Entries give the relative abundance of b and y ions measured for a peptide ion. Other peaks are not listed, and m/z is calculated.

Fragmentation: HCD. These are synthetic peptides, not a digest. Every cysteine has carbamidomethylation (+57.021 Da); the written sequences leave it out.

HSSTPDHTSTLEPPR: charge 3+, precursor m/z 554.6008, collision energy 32
175.119 = 12 <y1>
185.116 = 2 <y3++>
225.098 = 45 <b2>
272.172 = 3 <y2>
312.130 = 3 <b3>
369.224 = 100 <y3>
381.662 = 48 <b7++>
413.178 = 9 <b4>
432.186 = 29 <b8++>
475.702 = 6 <b9++>
498.267 = 22 <y4>
519.272 = 14 <y9++>
526.226 = 7 <b10++>
582.768 = 3 <b11++>
611.351 = 22 <y5>
647.289 = 8 <b12++>
675.836 = 4 <y12++>
712.399 = 30 <y6>
719.352 = 8 <y13++>
762.317 = 4 <b7>
762.868 = 25 <y14++>
799.431 = 72 <y7>
863.364 = 2 <b8>
900.479 = 42 <y8>
1037.537 = 3 <y9>
1152.564 = 1 <y10>
1249.617 = 3 <y11>

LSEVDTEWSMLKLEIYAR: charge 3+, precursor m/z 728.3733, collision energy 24
201.123 = 35 <b2>
330.166 = 18 <b3>
409.219 = 2 <y3>
429.234 = 14 <b4>
446.766 = 4 <y7++>
522.303 = 4 <y4>
544.261 = 5 <b5>
568.828 = 3 <y9++>
612.344 = 10 <y10++>
651.346 = 6 <y5>
705.384 = 16 <y11++>
764.430 = 5 <y6>
766.887 = 1 <b13++>
769.905 = 14 <y12++>
774.352 = 1 <b7>
820.429 = 20 <y13++>
831.408 = 1 <b14++>
877.943 = 96 <y14++>
927.477 = 75 <y15++>
969.482 = 8 <b16++>
991.998 = 100 <y16++>
1035.514 = 73 <y17++>

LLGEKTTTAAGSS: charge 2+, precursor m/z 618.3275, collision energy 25
106.050 = 11 <y1>
193.082 = 57 <y2>
227.175 = 85 <b2>
250.103 = 28 <y3>
284.197 = 5 <b3>
321.140 = 26 <y4>
392.178 = 12 <y5>
412.211 = 100 <y9++>
413.239 = 14 <b4>
422.742 = 2 <b8++>
458.261 = 15 <b9++>
493.225 = 7 <y6>
493.779 = 28 <b10++>
505.243 = 4 <y11++>
522.290 = 64 <b11++>
561.786 = 7 <y12++>
565.806 = 64 <b12++>
594.273 = 4 <y7>
642.382 = 5 <b6>
743.430 = 7 <b7>
823.416 = 9 <y9>
844.477 = 17 <b8>
915.515 = 55 <b9>
952.458 = 4 <y10>
986.552 = 75 <b10>
1009.480 = 100 <y11>
1043.573 = 63 <b11>
1122.564 = 8 <y12>
1130.605 = 4 <b12>

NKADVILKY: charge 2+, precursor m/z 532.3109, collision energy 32
182.081 = 45 <y1>
243.145 = 33 <b2>
310.176 = 100 <y2>
314.182 = 21 <b3>
423.260 = 29 <y3>
429.209 = 20 <b4>
475.289 = 21 <y8++>
528.278 = 39 <b5>
536.344 = 9 <y4>
635.413 = 10 <y5>
641.362 = 72 <b6>
750.440 = 17 <y6>
754.446 = 57 <b7>
821.477 = 60 <y7>

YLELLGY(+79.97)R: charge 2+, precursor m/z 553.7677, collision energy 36
175.119 = 24 <y1>
277.155 = 65 <b2>
294.631 = 4 <y4++>
406.197 = 28 <b3>
418.149 = 7 <y2>
475.170 = 100 <y3>
519.281 = 3 <b4>
588.254 = 98 <y4>
701.338 = 86 <y5>
830.381 = 75 <y6>
943.465 = 20 <y7>

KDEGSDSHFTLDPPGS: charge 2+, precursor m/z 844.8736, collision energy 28
260.124 = 20 <y3>
357.177 = 100 <y4>
472.204 = 5 <y5>
552.733 = 2 <b10++>
609.275 = 1 <b11++>
632.252 = 3 <b6>
666.789 = 9 <b12++>
715.315 = 6 <b13++>
763.842 = 3 <b14++>
792.352 = 2 <b15++>
856.343 = 5 <b8>
1003.412 = 5 <b9>
1104.459 = 2 <b10>
1217.543 = 4 <b11>
1332.570 = 27 <b12>